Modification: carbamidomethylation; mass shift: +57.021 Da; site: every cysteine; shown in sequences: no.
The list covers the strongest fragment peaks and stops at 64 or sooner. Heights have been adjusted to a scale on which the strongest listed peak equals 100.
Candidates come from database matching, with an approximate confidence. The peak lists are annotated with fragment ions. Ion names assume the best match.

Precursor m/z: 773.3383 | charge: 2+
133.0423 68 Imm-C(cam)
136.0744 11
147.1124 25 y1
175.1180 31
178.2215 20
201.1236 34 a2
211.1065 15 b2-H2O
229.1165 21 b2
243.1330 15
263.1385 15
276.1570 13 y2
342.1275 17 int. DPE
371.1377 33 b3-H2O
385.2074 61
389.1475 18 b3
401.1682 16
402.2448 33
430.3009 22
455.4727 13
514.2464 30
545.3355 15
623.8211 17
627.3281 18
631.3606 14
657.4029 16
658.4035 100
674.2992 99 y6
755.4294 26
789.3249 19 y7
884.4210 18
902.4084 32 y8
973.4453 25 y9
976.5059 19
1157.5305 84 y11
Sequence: EVCPSAIDPEDGEK
Match confidence: confident, 99%
Modifications: only the fixed ones
Calculated mass: 1544.6665 Da
Backbone bonds with an ion: 8 of 13
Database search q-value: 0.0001
Source protein: Autophagy protein 5 (ATG5, Q9H1Y0)
Taxon: Homo sapiens
Observed mass: 1544.662 Da
Residues whose order the peaks leave open: E1-V2, P4-S5, P9-G12

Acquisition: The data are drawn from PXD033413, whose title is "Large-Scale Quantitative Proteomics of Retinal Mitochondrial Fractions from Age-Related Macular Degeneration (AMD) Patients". The sample is from Homo sapiens. Sample conditions: material: retinal pigment epithelium, organelle-enriched fraction; clinical group: early AMD (Minnesota Grading System stage 2). Protein cleavage by trypsin. These spectra were measured on Orbitrap Fusion Lumos.